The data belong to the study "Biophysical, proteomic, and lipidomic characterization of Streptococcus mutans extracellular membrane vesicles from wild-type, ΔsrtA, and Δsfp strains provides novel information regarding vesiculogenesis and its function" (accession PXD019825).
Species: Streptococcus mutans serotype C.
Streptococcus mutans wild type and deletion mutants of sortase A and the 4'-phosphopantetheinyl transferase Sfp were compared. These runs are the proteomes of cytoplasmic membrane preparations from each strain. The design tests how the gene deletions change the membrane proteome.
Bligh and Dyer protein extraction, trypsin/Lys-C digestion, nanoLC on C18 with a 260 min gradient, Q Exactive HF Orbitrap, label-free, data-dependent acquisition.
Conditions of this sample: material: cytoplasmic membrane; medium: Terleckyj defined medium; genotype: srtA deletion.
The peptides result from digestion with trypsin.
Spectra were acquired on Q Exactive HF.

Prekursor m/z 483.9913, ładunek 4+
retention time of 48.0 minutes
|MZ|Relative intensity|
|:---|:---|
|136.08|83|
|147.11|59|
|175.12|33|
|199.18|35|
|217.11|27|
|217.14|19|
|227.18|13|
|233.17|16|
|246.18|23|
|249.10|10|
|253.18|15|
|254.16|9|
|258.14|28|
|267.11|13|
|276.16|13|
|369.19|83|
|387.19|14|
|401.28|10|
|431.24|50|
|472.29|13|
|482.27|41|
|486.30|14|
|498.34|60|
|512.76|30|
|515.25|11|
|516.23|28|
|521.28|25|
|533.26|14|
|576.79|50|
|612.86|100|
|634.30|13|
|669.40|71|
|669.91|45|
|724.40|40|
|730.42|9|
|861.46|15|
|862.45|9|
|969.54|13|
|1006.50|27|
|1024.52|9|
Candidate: RPDLLEHYQFTQEEK, 0.99
PTMs: none | Elemental formula: C86H129N23O28 | Monoisotopic mass: 1931.9377 Da | Mass error: -0.9 ppm | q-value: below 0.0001 | Source protein: tRNA (guanine-N(1)-)-methyltransferase (trmD, Q8DUN6) | Location: 214-228
Peaks accounted for:
b3 369.19
imm(Y) 136.08
y1 147.11
b7++ 431.24
b9++ 576.79
b4 482.27
b6 724.40
LL-CO internal 199.18
b8++ 512.76
y2-H2O 258.14
y4-NH3 516.23
b8-H2O 1006.50
b7 861.46
y4 533.26
y3-H2O 387.19
y5 634.30
EH internal 267.11
LL internal 227.18
y2 276.16
y4-H2O 515.25
EH-H2O internal 249.10
b2 254.16
b8 1024.52